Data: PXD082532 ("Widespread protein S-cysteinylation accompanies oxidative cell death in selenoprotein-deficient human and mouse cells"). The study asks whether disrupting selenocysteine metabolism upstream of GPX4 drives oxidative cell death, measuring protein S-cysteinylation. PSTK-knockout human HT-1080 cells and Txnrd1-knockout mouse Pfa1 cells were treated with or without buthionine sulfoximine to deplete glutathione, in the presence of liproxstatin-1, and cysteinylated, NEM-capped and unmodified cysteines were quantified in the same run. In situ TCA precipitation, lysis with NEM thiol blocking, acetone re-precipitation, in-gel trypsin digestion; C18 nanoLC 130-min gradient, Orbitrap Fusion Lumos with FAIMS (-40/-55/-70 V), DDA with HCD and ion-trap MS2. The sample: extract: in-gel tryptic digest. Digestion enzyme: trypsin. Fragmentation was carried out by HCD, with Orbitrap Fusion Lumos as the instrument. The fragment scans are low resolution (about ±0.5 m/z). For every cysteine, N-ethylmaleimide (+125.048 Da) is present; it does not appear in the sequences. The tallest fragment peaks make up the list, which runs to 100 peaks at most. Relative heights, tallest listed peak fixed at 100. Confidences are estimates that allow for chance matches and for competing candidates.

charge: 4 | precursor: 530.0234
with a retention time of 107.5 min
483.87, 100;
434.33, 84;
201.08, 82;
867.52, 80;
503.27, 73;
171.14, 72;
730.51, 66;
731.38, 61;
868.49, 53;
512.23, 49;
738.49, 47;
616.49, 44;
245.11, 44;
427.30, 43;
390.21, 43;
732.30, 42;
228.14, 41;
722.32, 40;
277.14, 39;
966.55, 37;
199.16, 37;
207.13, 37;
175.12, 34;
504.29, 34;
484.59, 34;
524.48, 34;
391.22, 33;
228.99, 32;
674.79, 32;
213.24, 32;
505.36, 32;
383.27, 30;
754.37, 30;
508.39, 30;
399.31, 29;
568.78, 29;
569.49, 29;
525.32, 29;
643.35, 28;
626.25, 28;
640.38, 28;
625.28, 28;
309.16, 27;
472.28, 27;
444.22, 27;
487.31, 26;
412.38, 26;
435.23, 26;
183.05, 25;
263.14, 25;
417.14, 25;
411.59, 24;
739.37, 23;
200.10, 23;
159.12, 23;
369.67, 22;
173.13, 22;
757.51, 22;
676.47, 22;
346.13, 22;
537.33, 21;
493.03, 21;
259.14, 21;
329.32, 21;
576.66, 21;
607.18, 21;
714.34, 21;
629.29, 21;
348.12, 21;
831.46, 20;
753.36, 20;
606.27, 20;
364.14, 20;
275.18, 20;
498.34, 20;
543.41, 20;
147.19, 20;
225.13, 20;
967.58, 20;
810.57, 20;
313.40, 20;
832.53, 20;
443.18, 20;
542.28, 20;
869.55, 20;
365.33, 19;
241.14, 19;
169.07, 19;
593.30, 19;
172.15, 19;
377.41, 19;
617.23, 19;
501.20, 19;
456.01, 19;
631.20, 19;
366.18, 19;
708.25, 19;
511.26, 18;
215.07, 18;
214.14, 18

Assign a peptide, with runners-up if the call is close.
{"ISFEEFCAVVGGLDIHKK": "99%"}

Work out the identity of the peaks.
147.19 = y1+, 173.13 = a2+, 183.05 = b2-H2O+, 201.08 = b2+, 275.18 = y2+, 348.12 = b3+, 412.38 = y3+, 483.87 = y9++, 568.78 = y11++, 606.27 = b5+, 640.38 = y5+, 730.51 = b13-H2O++, 753.36 = y6+ or b6+, 810.57 = y7+, 867.52 = y8+, 868.49 = y8+ M+1, 966.55 = y9+, 967.58 = y9+ M+1